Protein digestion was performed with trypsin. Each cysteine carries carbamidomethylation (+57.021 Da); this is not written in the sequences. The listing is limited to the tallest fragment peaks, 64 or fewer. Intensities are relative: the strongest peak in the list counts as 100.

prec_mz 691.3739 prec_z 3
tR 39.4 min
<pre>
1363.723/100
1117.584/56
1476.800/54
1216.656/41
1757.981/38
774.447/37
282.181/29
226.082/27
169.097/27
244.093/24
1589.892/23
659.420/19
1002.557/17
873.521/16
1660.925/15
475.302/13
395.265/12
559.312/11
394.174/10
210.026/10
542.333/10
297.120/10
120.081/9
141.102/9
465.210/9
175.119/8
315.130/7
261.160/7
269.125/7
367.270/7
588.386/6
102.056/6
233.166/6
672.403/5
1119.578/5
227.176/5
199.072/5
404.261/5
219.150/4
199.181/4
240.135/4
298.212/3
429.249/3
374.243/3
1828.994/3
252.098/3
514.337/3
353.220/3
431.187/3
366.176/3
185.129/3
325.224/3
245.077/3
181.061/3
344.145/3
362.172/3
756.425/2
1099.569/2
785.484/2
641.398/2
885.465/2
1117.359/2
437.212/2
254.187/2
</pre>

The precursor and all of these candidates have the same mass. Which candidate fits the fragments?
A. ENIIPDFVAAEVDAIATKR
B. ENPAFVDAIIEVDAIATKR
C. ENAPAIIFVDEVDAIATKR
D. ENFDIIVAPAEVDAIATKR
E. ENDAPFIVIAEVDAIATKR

C.

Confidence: firm
Fragment assignments:
y1 175.119
y3 404.261
y4 475.302
y5 588.386
y6 659.420
y7 774.447
y8 873.521
y9 1002.557
y10 1117.584
y11 1216.656
y12 1363.723
y13 1476.800
y14 1589.892
y15 1660.925
y16 1757.981
b2 244.093
b3 315.130
y10-H2O 1099.569
b2-H2O 226.082
b3-H2O 297.120
b4-H2O 394.174
b5-H2O 465.210
a1 102.056
int(AP-CO) 141.102
int(AP) 169.097
int(AI) 185.129
int(II-CO) 199.181
int(II) 227.176
int(IF-CO) 233.166
int(APA) 240.135
int(DE) 245.077
int(IF) 261.160
int(PAI) 282.181
int(AII) 298.212
int(VDE) 344.145
int(APAI) 353.220
int(FVD) 362.172
int(IIF) 374.243
int(PAII) 395.265
int(PAIIF) 542.333
int(PAIIFV) 641.398
immonium F 120.081